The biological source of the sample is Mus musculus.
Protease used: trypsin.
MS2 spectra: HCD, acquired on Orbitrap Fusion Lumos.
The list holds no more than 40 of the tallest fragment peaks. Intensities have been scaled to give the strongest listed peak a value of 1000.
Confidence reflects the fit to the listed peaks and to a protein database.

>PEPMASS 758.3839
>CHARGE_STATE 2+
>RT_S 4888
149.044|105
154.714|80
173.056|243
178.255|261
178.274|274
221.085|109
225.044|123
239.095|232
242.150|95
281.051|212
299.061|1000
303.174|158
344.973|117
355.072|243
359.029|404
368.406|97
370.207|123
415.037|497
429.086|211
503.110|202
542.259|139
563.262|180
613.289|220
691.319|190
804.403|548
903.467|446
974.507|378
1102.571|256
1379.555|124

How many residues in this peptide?
Number of residues: 12.

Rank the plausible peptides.
1. [Carbamyl]-ELQQAVLQMEQR	0.90

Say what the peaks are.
{"y6": 804.403, "y7": 903.467, "y8": 974.507, "y9": 1102.571, "b1": 173.056, "b5": 613.289, "y5": 691.319, "y4": 563.262, "y2": 303.174, "b4": 542.259, "internal-LQQ": 370.207}

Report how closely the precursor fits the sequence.
The error is +1.4 ppm relative to the theoretical m/z of 758.3828.